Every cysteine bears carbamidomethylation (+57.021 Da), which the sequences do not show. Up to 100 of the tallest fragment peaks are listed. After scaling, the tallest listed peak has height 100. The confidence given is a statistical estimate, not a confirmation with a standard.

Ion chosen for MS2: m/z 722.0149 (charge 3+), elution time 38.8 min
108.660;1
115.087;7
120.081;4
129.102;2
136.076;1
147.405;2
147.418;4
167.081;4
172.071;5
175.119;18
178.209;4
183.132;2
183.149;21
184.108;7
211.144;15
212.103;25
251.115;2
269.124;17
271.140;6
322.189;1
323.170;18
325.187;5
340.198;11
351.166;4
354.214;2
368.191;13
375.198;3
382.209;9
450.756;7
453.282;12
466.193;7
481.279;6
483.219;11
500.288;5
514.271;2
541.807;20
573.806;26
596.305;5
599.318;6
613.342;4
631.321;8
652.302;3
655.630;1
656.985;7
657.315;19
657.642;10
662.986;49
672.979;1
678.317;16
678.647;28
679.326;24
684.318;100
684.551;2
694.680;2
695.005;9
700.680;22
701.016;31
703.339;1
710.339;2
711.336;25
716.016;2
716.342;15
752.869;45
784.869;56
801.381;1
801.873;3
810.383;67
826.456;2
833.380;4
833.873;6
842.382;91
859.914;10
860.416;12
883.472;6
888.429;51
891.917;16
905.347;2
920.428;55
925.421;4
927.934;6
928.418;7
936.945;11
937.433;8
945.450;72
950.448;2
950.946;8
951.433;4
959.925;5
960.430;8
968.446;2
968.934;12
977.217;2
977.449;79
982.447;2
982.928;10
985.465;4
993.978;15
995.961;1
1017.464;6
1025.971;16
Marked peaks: 175.119 -> y1 +R, 375.198 -> y3 +AE, 450.756 -> y8(2+), 500.288 -> y9(2+) +V, 573.806 -> y10(2+) +M[Oxidation], 631.321 -> y11(2+) +D, 711.336 -> y12(2+) +C, 784.869 -> y13(2+) +F, 842.382 -> y14(2+) +D, 891.917 -> y15(2+) +V, 920.428 -> y16(2+) +G, 977.449 -> y17(2+) +N, 1025.971 -> y18(2+) +P, 684.318 -> y18(3+), 211.144 -> b2 +LP, 325.187 -> b3 +N, 382.209 -> b4 +G, 481.279 -> b5 +V, 596.305 -> b6 +D, 514.271 -> y4-NH3, 613.342 -> y5-NH3, 826.456 -> y7-NH3, 883.472 -> y8-NH3, 541.807 -> y10-CH4SO(2+), 599.318 -> y11-CH4SO(2+), 679.326 -> y12-CH4SO(2+), 752.869 -> y13-CH4SO(2+), 810.383 -> y14-CH4SO(2+), 833.380 -> y14-H2O(2+), 833.873 -> y14-NH3(2+), 859.914 -> y15-CH4SO(2+), 888.429 -> y16-CH4SO(2+), 945.450 -> y17-CH4SO(2+), 968.446 -> y17-H2O(2+), 968.934 -> y17-NH3(2+), 993.978 -> y18-CH4SO(2+), 1017.464 -> y18-NH3(2+), 183.149 -> a2, 354.214 -> a4, 453.282 -> a5, 700.680 -> p-CH4SO(3+), 716.016 -> p-H2O(3+), 716.342 -> p-NH3(3+), 269.124 -> int. PNG, 271.140 -> int. NGV, 368.191 -> int. PNGV, 483.219 -> int. PNGVD, 120.081 -> imm F, 701.016 -> p-CH4SO(3+) M+1, 860.416 -> y15-CH4SO(2+) M+1
Leading candidate: LPNGVDFCDM[Oxidation]VGNVVRAER, 99%
Bond coverage: 13 of 18
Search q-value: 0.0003
Observed mass: 2163.023 Da

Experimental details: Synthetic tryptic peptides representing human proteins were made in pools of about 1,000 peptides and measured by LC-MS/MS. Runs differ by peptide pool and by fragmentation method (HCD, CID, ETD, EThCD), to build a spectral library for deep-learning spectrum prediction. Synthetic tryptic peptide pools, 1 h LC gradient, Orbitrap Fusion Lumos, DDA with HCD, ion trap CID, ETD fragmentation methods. Sample conditions: run type: standard; material: synthetic tryptic peptide pool. Fragmentation technique: HCD. The sample consists of synthetic peptides.